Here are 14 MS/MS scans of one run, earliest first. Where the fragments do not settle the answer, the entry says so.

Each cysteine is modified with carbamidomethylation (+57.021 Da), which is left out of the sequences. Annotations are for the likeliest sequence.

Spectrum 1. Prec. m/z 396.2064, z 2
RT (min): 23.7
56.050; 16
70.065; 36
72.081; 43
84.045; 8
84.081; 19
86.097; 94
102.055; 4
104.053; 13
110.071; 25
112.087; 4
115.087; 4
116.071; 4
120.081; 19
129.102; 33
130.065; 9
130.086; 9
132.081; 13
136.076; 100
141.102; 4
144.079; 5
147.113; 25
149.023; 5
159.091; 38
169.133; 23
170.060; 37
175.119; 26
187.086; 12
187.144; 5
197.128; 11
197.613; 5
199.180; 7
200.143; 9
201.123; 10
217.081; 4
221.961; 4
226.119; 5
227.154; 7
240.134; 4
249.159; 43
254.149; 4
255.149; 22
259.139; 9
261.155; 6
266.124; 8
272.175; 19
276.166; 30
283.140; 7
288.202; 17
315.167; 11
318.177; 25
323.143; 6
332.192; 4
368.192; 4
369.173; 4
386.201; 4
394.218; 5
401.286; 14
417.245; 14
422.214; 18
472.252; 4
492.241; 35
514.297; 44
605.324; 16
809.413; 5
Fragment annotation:
* 84.05 = a1
* 84.08 = imm(K-NH3)
* 120.08 = imm(F)
* 129.10 = y1-H2O
* 130.09 = y1-NH3
* 147.11 = y1
* 240.13 = b2
* 261.16 = y3
* 318.18 = y4
Rank 1: (-17.03)-QKFSGGGK
Est. probability: 45%
Could also be: TRSDANK, 5%; something else, 50%
Observed mass: 790.398 Da

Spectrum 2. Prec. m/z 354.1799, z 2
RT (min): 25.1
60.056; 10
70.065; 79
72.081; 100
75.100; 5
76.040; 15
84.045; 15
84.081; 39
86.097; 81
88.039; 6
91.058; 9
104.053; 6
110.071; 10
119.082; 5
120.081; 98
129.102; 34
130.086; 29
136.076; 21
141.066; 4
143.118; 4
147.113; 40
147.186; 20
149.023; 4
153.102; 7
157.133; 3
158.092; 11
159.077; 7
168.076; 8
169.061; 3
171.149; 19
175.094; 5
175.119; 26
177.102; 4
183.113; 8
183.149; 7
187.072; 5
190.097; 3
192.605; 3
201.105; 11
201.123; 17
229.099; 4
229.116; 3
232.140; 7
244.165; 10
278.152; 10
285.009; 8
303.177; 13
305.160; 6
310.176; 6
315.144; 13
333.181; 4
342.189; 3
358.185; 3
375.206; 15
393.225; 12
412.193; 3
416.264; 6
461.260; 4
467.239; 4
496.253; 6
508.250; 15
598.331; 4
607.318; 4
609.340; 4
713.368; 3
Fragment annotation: -
Rank 1: unidentified
Observed mass: 706.345 Da

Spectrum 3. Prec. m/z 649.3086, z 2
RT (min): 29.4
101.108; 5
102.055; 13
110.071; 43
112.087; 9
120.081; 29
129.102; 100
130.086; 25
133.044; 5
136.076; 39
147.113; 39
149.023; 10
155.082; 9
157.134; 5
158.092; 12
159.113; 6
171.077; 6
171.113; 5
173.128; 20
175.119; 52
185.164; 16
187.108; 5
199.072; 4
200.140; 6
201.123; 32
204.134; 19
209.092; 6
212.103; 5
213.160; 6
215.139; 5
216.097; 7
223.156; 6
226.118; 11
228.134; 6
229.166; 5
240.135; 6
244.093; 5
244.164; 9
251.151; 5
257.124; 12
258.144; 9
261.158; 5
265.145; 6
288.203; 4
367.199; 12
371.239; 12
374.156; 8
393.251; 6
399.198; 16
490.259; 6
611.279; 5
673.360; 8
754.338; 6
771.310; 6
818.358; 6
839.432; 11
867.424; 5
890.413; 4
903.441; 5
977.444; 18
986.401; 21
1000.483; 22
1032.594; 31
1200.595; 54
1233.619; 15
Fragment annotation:
* 101.11 = imm(K)
* 112.09 = imm(R-NH3)
* 129.10 = y1-H2O
* 130.09 = y1-NH3
* 136.08 = imm(Y)
* 147.11 = y1
* 187.11 = y2-NH3
* 204.13 = y2
* 367.20 = y3
* 374.16 = b6^2
* 818.36 = b7
Rank 1: DRDVNM(+15.99)AIYGK
Est. probability: 65%
Could also be: something else, 35%
Observed mass: 1296.603 Da

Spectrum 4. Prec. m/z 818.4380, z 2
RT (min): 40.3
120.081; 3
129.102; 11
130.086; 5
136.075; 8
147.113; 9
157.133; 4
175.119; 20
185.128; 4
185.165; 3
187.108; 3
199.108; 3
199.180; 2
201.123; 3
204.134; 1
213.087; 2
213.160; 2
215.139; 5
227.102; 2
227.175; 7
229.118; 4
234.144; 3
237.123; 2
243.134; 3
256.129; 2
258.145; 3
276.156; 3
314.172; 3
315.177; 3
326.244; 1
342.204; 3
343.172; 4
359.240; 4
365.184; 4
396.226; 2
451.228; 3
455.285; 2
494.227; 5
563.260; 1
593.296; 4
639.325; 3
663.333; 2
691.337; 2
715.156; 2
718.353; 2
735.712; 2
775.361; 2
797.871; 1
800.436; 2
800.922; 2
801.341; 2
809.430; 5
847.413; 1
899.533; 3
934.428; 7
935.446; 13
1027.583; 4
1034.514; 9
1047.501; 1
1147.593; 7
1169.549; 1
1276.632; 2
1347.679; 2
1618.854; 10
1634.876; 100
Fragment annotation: -
Rank 1: no confident match
Observed mass: 1634.861 Da

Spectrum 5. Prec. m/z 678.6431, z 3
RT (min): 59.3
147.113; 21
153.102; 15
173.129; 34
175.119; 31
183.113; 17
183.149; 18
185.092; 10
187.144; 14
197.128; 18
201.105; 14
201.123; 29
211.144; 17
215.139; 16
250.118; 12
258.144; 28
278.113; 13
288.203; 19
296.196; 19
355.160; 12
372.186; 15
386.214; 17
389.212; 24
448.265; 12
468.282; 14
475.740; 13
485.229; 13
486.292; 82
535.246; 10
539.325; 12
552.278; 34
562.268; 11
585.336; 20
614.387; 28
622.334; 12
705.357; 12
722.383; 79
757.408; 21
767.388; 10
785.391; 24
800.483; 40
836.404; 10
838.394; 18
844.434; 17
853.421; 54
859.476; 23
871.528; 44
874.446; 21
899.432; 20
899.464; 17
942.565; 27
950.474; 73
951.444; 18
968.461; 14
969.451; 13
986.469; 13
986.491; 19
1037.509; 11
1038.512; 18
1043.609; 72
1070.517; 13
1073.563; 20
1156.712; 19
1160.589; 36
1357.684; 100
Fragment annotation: -
Rank 1: no reliable match
Observed mass: 2032.907 Da

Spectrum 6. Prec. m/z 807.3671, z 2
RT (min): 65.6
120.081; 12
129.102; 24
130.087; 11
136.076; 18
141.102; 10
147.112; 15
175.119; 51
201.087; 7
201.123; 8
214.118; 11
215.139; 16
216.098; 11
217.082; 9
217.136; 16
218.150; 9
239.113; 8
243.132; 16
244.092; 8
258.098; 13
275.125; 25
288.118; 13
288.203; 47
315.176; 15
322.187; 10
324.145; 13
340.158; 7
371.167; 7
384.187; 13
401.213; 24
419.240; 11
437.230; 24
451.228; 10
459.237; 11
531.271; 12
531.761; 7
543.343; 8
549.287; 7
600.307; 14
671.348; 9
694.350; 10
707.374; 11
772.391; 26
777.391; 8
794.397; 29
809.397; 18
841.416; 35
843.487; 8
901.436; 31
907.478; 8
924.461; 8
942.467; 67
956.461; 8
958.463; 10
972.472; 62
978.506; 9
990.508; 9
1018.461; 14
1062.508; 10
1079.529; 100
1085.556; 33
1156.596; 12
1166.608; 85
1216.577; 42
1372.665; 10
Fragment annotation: -
Rank 1: no confident match
Observed mass: 1612.720 Da

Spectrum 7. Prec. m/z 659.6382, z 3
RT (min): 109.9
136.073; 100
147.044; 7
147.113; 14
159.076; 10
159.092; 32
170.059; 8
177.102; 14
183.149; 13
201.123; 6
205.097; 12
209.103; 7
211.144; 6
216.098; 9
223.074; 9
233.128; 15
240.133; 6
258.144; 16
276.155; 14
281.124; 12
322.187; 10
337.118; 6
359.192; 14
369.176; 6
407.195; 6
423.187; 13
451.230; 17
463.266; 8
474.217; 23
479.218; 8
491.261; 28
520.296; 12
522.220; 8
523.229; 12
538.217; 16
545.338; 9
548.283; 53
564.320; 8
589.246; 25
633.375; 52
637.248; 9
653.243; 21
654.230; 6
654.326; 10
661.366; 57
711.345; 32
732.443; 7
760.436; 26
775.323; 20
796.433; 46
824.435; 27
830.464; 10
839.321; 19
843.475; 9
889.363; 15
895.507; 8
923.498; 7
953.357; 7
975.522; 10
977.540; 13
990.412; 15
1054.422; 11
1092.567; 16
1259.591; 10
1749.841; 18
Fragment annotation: -
Rank 1: not identified
Observed mass: 1975.893 Da

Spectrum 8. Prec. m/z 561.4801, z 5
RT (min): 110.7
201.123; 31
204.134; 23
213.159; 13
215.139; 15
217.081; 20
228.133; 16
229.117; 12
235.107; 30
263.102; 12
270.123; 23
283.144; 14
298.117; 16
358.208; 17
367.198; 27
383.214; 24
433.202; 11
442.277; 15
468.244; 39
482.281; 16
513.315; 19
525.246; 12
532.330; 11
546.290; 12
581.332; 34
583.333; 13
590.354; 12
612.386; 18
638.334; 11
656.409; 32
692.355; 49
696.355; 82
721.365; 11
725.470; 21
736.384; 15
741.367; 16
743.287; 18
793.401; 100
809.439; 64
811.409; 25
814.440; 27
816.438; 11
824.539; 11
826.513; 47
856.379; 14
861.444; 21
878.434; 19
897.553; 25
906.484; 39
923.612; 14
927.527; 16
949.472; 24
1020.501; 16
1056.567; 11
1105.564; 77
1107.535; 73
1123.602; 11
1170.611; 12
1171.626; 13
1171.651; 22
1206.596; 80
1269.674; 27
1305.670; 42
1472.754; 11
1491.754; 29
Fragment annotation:
* 204.13 = y2
* 692.36 = y7
* 793.40 = y8
* 906.48 = y9
* 1305.67 = y12-NH3
Rank 1: IRACDTSSFLTNNRYPLTSLSSNGK with an M+1 precursor
Est. probability: 35%
Could also be: something else, 65%
Observed mass: 2802.364 Da (M+1 peak)

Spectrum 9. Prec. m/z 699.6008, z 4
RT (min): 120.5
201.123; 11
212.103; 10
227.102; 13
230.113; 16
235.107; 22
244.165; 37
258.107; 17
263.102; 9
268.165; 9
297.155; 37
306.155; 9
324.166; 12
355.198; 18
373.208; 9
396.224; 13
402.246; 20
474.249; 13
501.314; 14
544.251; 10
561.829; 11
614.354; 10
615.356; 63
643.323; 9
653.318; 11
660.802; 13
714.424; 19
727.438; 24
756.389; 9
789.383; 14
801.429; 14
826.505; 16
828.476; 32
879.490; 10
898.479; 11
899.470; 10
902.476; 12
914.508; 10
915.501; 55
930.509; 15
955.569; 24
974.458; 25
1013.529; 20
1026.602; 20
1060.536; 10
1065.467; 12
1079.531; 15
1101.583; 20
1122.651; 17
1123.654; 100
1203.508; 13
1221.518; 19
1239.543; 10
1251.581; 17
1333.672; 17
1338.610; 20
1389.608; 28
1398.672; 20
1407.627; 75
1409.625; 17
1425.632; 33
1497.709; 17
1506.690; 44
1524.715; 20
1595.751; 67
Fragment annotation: -
Rank 1: not identified
Observed mass: 2794.374 Da

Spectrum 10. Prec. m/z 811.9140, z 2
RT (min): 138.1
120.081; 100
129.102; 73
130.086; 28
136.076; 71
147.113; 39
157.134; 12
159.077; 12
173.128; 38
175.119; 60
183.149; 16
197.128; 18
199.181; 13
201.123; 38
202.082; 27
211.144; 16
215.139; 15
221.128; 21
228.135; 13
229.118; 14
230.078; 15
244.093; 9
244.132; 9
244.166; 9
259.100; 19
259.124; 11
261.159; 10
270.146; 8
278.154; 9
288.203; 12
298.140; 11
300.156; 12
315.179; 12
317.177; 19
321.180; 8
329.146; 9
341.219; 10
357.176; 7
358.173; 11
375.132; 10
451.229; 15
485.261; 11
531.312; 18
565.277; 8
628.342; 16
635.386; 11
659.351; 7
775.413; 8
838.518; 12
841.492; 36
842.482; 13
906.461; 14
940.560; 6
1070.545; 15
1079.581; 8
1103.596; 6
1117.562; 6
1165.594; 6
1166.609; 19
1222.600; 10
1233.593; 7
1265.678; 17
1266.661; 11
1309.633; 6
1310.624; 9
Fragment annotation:
* 136.08 = imm(Y)
* 175.12 = y1
* 202.08 = b2
* 259.10 = b3
* 300.16 = int. IDA
* 358.17 = b4
* 635.39 = y5
* 1079.58 = y9
* 1166.61 = y10
* 1265.68 = y11
Rank 1: NSGVVSTDIDAILYR
Est. probability: 60%
Could also be: something else, 40%
Observed mass: 1621.813 Da

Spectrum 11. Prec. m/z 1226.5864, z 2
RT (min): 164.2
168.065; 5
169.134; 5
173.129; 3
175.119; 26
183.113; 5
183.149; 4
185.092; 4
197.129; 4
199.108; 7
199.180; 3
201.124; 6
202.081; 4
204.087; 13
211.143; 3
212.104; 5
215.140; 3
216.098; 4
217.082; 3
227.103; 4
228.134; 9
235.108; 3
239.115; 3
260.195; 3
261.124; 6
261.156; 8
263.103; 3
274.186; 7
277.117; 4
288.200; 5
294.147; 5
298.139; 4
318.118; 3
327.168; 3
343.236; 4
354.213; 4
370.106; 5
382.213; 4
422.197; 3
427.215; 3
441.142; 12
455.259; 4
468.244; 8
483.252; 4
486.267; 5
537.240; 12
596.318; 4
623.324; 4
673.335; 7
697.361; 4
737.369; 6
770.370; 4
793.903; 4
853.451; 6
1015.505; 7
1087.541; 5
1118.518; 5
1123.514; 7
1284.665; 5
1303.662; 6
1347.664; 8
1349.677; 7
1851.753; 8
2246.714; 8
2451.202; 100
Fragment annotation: -
Rank 1: no reliable match
Observed mass: 2451.158 Da

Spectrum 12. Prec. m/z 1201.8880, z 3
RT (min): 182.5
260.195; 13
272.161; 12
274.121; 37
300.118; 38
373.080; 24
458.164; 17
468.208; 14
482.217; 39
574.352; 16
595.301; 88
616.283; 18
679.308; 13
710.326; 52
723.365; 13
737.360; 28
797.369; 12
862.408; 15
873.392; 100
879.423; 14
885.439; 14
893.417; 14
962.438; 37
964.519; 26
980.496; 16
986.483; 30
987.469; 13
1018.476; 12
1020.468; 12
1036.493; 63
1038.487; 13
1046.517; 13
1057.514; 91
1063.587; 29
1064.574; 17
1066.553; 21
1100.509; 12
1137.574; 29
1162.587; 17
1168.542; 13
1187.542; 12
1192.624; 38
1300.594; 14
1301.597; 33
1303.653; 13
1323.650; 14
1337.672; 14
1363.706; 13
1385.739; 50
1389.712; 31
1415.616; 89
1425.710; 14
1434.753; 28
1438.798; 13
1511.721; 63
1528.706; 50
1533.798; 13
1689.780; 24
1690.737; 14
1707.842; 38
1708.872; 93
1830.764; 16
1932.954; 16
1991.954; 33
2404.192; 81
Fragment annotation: -
Rank 1: no reliable match
Observed mass: 3602.642 Da

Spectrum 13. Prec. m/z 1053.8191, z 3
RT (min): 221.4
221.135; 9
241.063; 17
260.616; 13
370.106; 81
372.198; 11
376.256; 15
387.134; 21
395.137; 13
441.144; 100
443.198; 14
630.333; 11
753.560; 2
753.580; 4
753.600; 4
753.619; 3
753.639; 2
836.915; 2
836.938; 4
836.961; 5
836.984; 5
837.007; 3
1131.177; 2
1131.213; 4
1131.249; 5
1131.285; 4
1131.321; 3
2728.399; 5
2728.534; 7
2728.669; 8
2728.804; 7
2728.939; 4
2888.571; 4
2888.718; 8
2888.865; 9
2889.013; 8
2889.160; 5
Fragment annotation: -
Rank 1: none found
Observed mass: 3158.435 Da

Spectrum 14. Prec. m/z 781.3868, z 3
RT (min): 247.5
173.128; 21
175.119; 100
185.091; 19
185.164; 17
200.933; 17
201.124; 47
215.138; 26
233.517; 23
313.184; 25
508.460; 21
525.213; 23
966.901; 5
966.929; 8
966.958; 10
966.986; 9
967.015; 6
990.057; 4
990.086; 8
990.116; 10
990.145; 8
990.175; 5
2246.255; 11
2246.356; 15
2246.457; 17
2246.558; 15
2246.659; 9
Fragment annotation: -
Rank 1: unidentified
Observed mass: 2341.139 Da

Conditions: Source organism: Schistosoma mansoni. The study maps the proteins of the esophagus and gut of adult Schistosoma mansoni to find vaccine candidates targeted by protective immunity. Dissected esophageal fragments and male heads were compared by shotgun proteomics with the posterior third of the male body, used as a reference proteome for relative quantification. Recorded for this sample: material: male posterior third (back end); time: adult, 45 days after mouse infection; sex: male. The enzyme used for digestion was trypsin.